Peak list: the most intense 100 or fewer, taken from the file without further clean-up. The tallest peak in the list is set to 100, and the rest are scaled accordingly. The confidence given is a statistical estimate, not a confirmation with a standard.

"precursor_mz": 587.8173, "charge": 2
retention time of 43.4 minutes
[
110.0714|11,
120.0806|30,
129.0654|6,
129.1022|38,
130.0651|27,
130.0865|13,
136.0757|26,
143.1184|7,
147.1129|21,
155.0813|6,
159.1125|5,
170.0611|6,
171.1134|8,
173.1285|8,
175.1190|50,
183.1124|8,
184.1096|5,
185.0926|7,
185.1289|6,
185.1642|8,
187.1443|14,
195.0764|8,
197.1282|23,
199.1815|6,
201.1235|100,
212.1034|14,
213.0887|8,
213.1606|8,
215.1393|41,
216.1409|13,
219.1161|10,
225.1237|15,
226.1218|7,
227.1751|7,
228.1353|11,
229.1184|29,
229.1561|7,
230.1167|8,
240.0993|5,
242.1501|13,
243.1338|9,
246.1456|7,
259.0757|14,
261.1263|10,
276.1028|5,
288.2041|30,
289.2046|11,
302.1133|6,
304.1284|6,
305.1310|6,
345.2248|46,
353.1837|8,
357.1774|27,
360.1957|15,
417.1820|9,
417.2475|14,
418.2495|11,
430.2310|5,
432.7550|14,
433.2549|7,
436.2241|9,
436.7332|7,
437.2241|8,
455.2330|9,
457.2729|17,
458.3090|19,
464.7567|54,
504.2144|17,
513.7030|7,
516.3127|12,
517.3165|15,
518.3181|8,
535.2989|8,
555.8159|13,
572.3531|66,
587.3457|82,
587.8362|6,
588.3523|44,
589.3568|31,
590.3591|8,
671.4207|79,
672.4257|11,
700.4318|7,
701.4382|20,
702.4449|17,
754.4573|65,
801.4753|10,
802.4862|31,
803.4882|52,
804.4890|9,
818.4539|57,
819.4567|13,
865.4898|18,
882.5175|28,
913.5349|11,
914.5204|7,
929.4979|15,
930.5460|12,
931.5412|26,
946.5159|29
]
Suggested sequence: DLQM(+15.99)VNIGLR
ID confidence: 0.99
Modified residues: oxidation on M4
Calculated monoisotopic mass: 1173.6176 Da
Bonds covered: 8 of 9
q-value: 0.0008
Observed mass: 1173.620 Da
Residues the ladder does not order: D1-L2
Marked peaks: 175.12 y1+ | 288.20 y2+ | 345.22 y3+ | 458.31 y4+ | 572.35 y5+ | 671.42 y6+ | 818.45 y7+ | 946.52 y8+ | 229.12 b2+ | 357.18 b3+ | 504.21 b4+ | 754.46 y7-CH4SO+ | 882.52 y8-CH4SO+ | 201.12 a2+ | 555.82 prec-CH4SO++ | 289.20 y2+ isotope | 672.43 y6+ isotope | 819.46 y7+ isotope

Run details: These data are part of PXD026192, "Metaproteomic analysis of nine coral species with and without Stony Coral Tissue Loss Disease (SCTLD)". Experimental condition: organism: Pseudodiploria strigosa; material: coral nubbin (tissue with skeleton). The proteins had been digested by trypsin. Measured on Orbitrap Fusion Lumos.